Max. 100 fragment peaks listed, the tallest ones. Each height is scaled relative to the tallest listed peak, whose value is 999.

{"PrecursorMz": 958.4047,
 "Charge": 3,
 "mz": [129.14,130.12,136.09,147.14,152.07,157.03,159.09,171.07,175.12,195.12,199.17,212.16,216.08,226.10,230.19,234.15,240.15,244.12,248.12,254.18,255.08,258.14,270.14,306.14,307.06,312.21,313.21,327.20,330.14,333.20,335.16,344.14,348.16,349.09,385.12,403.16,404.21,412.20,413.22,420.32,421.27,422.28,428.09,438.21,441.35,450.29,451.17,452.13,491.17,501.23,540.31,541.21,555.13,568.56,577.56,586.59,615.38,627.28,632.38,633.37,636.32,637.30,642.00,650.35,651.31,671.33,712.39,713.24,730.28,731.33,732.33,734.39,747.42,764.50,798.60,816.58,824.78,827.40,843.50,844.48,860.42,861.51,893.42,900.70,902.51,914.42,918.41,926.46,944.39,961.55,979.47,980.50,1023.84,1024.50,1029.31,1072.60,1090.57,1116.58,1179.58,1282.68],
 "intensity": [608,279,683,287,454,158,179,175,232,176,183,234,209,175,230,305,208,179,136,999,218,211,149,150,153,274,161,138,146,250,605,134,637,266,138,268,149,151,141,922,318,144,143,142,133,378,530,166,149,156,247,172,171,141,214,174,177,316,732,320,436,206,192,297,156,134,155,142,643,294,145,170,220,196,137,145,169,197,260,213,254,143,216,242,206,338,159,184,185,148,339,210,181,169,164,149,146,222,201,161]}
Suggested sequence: RPPS[+79.9663]PDPNTKVS[+79.9663]EEAESQQWDTSK (confidence 0.75); or RPPS[+79.9663]PDPNT[+79.9663]KVSEEAESQQWDTSK (confidence 0.20)
Same sequence; the site is what is uncertain.
Protein match: Spectrin beta chain, non-erythrocytic 1 (Sptbn1, Q62261); Precursor neutral mass: 2872.192 Da
Peak assignments under the best match: y1 at 147.14, y2 at 234.15, y3 at 335.16, y4 at 450.29, y5 at 636.32, y6 at 764.50, y8 at 979.47, y10 at 1179.58, b2 at 254.18, b5 at 615.38, b6 at 730.28, b7 at 827.40, b3-H2O at 333.20, b4-H3PO4 at 420.32, b4-NH3 at 501.23, b9-H3PO4 at 944.39, b13-H3PO4 2+ at 734.39, a1 or y1-H2O at 129.14, b16 3+ or b6-H3PO4 at 632.38, b8-H3PO4 or y14-H2O 2+ at 843.50, b10-H3PO4 or y18 2+ at 1072.60, W immonium at 159.09, b4-H3PO4 iso1 at 421.27, y5 iso1 at 637.30, b6 iso1 at 731.33, y8 iso1 at 980.50

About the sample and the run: Taxon: Mus musculus. The data come from Orbitrap Fusion Lumos. MS2 resolution: low (0.5 m/z tolerance).